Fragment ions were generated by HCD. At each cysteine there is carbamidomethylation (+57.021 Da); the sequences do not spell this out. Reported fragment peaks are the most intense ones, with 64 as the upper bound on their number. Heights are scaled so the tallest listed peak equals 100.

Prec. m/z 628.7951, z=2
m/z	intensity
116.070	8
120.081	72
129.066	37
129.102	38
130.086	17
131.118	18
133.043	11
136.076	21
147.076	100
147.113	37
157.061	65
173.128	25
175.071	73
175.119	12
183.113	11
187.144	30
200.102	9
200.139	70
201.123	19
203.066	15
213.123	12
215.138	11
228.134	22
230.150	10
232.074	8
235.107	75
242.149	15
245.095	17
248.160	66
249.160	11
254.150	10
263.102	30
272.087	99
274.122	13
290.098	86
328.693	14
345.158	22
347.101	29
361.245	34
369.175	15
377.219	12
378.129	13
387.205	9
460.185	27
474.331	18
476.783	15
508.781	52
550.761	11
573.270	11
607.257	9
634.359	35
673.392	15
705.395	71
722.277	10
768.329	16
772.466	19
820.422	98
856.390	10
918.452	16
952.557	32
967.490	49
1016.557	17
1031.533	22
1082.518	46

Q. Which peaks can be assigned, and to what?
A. 147.113 y1 | 248.160 y2 | 361.245 y3 | 474.331 y4 | 634.359 y5 | 705.395 y6 | 820.422 y7 | 967.490 y8 | 1082.518 y9 | 175.071 b2 | 290.098 b3 | 129.102 y1-H2O | 130.086 y1-NH3 | 230.150 y2-H2O | 157.061 b2-H2O | 272.087 b3-H2O | 147.076 a2 | 187.144 internal IT-CO | 203.066 internal SD | 215.138 internal IT | 232.074 internal AC | 235.107 internal DF-CO | 263.102 internal DF | 274.122 internal CL | 345.158 internal ACL | 347.101 internal DAC | 378.129 internal DFD | 387.205 internal CLI | 460.185 internal DACL | 120.081 immonium F | 133.043 immonium C(cam)

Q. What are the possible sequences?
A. SSDFDACLITK
Reliability: 99%

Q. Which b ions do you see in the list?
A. b2 and b3.

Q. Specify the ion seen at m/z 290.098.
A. m/z 290.098 = b3; the first 3 residues (SSD), charge 1+.

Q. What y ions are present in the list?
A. y1, y2, y3, y4, y5, y6, y7, y8 and y9.